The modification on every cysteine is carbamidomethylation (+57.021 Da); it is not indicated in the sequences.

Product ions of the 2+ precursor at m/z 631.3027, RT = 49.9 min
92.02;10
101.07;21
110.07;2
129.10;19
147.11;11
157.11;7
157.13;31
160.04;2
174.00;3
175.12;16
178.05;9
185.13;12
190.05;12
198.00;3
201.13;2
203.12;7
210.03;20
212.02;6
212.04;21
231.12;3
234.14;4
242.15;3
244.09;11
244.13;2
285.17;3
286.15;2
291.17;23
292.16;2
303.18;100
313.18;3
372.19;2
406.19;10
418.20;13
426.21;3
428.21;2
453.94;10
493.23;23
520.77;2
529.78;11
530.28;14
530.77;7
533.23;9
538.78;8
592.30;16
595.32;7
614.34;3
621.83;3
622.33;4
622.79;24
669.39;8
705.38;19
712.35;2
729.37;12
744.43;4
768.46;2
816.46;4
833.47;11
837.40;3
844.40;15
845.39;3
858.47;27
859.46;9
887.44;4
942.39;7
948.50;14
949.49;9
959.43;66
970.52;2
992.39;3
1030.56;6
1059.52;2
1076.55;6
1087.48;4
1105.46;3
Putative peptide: RIALCDDDQR (prob. 0.99)
Formula: C49H84N18O19S; Precursor error: +2.2 ppm; Matched intensity: 39%; Cleavages seen: 6 of 9
Fragment annotation: y1+ (175.12); y2+ (303.18); y3+ (418.20); y4+ (533.23); y8+ (992.39); b5+ (614.34); b6+ (729.37); b7+ (844.40); b8+ (959.43); b9+ (1087.48); y1-H2O+ (157.11); y2-H2O+ (285.17); y2-NH3+ (286.15); b6-NH3+ (712.35); b8-NH3+ (942.39); precursor-NH3++ (622.79); imm Q (101.07)

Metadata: Derived from Pseudomonas aeruginosa PAO1. The sample: strain: PAO1; material: cell lysate; medium: iron-starvation medium. The digestion used trypsin. Acquisition instrument: Q Exactive.